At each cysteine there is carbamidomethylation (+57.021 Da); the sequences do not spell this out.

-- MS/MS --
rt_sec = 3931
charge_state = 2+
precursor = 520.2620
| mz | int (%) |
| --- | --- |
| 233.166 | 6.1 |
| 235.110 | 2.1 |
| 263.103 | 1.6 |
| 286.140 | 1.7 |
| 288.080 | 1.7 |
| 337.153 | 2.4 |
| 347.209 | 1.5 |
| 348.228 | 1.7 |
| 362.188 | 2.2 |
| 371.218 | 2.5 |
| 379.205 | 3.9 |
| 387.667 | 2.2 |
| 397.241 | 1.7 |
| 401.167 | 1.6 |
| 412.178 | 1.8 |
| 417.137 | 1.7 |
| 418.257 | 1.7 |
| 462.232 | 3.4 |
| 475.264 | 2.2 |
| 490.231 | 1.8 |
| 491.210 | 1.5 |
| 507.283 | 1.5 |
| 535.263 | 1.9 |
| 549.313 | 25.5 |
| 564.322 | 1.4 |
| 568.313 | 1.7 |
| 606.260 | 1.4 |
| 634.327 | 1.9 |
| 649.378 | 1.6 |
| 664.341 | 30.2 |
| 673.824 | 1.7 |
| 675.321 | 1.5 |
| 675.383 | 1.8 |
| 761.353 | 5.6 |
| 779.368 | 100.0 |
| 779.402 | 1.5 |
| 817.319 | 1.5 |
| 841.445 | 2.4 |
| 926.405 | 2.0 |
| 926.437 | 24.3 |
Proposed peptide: LFDDGLGFR
How sure: 99%
Chemical formula: C48H70N12O14; Calculated mass: 1038.5134 Da; Precursor mass error: -3.8 ppm; Bonds covered: 5 of 8; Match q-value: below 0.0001; Protein: Alpha-glucosidase (BKM63_07975, A0A1J7BVU8); Residues: 124-132; Species: Flavobacterium johnsoniae; Residues whose order the peaks leave open: G5-L6, G7-R9
Marked peaks:
- 233.166: a2
- 235.110: internal-FD-CO
- 263.103: internal-FD
- 286.140: internal-DGL
- 288.080: internal-DDG
- 379.205: y3
- 401.167: internal-DDGL
- 475.264: y4-NH3
- 491.210: b4
- 549.313: y5
- 664.341: y6
- 761.353: y7-H2O
- 779.368: y7
- 926.437: y8

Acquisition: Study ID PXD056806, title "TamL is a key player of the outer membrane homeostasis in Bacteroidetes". The sample analysed here came from Flavobacterium johnsoniae. Proteins were cut into peptides with trypsin. For these measurements the instrument was timsTOF Pro.